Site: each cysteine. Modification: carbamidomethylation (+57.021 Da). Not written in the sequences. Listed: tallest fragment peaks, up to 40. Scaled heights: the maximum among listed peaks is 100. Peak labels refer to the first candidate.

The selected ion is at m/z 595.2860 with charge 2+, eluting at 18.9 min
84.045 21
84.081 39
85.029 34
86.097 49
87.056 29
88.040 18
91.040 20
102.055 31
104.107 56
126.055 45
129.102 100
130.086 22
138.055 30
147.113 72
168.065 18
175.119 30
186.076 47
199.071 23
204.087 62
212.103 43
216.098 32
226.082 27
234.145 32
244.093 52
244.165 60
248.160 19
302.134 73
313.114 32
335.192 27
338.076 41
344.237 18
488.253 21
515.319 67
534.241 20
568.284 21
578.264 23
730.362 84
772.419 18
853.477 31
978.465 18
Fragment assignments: 147.113 = y1, 248.160 = y2, 335.192 = y3, 978.465 = y8, 212.103 = b2, 129.102 = y1-H2O, 130.086 = y1-NH3, 84.045 = Imm-Q-NH3, 84.081 = Imm-K-NH3, 86.097 = Imm-L/I, 87.056 = Imm-N
Matches: {"PNCQNQLSTK": "80%"}
Measured neutral mass: 1188.557 Da

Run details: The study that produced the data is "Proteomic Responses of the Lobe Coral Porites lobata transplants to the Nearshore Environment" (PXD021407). Biological source: Porites lobata. Experimental condition: material: coral fragment; extract: host S9 post-mitochondrial protein fraction, tryptic digest. The protein sample was treated with trypsin for digestion. Tandem mass spectra were obtained on Q Exactive by means of HCD fragmentation.